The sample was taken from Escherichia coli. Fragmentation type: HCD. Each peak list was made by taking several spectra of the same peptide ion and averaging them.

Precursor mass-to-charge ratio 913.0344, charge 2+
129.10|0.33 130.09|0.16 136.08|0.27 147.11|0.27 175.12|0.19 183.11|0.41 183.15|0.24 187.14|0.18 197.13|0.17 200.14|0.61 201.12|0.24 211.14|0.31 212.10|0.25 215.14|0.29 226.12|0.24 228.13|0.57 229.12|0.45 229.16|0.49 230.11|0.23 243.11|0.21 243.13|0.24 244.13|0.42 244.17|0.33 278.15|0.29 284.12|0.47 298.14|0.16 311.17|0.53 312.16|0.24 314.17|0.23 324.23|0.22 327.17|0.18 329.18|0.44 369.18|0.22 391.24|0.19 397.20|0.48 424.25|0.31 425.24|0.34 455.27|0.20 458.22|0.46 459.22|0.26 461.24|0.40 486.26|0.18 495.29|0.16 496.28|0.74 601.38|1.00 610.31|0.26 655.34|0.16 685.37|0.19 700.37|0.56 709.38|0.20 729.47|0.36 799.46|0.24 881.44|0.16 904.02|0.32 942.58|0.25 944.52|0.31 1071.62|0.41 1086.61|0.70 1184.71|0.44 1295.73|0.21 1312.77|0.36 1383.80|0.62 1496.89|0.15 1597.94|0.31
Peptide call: QVTIAQLENVKPLLMK
Certainty: firm
Chemical formula: C82H145N21O23S | Theoretical neutral mass: 1824.0543 Da | Order taken from the database: Q1-V2, N9-V10, P12-L13
Interpreted peaks: {"y1-18": 129.10, "y1-17": 130.09, "y1": 147.11, "VT-18 internal": 183.11, "PL-28 internal": 183.15, "TI-28 internal": 187.14, "TI-18 internal": 197.13, "a2": 200.14, "VT internal": 201.12, "PL internal": 211.14, "TI internal": 215.14, "b2": 228.13, "LE internal": 243.13, "y2": 278.15, "b3-18": 311.17, "b3-17": 312.16, "PLL internal": 324.23, "b3": 329.18, "y3": 391.24, "b4-18": 424.25, "b4-17": 425.24, "PLLM internal": 455.27, "b5-18": 495.29, "b5-17": 496.28, "y5": 601.38, "y6": 729.47, "y14^2": 799.46, "p-18^2": 904.02, "y8": 942.58, "y9": 1071.62, "y10": 1184.71, "y11-17": 1295.73, "y11": 1312.77, "y12": 1383.80, "y13": 1496.89, "y14": 1597.94}